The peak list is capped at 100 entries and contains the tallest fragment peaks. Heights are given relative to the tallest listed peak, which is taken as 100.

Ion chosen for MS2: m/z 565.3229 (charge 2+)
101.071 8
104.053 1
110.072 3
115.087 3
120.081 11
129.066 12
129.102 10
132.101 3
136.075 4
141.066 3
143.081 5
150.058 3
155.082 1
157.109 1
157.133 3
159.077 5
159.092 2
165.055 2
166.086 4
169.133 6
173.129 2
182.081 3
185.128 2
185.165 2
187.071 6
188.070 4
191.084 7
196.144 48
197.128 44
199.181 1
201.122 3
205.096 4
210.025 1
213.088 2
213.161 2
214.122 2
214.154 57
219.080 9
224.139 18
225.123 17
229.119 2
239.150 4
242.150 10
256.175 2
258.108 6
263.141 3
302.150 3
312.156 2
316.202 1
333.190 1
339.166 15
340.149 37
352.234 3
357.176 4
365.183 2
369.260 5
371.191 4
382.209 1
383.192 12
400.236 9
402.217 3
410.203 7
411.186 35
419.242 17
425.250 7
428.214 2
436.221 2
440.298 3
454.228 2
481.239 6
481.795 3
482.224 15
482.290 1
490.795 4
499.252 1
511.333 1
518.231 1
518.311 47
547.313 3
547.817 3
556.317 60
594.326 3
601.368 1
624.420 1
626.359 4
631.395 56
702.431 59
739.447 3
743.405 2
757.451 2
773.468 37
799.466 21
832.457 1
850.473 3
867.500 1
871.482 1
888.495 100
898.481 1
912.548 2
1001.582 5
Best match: QIDAAIVRIM
Posterior probability: 99%
PTMs: none; Theoretical neutral mass: 1128.6325 Da; Precursor error: -1.1 ppm; Share of listed intensity explained: 71%; Bonds covered: 9 of 9; Neutral mass: 1128.631 Da; Residues the ladder does not order: none
Identified fragments: 150.058 y1 +M, 263.141 y2 +I, 419.242 y3 +R, 518.311 y4 +V, 631.395 y5 +I, 316.202 y5++, 702.431 y6 +A, 773.468 y7 +A, 888.495 y8 +D, 1001.582 y9 +I, 242.150 b2 +QI, 357.176 b3 +D, 428.214 b4 +A, 499.252 b5 +A, 867.500 b8 +IVR, 490.795 b9++ +I, 402.217 y3-NH3, 224.139 b2-H2O, 225.123 b2-NH3, 339.166 b3-H2O, 340.149 b3-NH3, 410.203 b4-H2O, 411.186 b4-NH3, 481.239 b5-H2O, 482.224 b5-NH3, 594.326 b6-H2O, 850.473 b8-NH3, 425.250 b8-H2O++, 481.795 b9-H2O++, 101.071 a1, 214.154 a2, 556.317 parent-H2O++, 115.087 AA-CO internal, 143.081 AA internal, 157.133 AI-CO internal, 159.077 DA-CO internal, 185.128 AI internal, 185.165 IV-CO internal, 187.071 DA internal, 201.122 ID-CO internal, 213.161 IV internal, 229.119 ID internal, 256.175 VR internal, 258.108 DAA internal, 369.260 IVR internal, 371.191 IDAA internal, 440.298 AIVR internal, 104.053 Imm-M

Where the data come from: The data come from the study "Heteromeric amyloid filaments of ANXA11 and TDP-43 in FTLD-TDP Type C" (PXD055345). Taxon: Homo sapiens. Cleavage enzyme: chymotrypsin. Recorded with HCD fragmentation (instrument: Q Exactive Plus).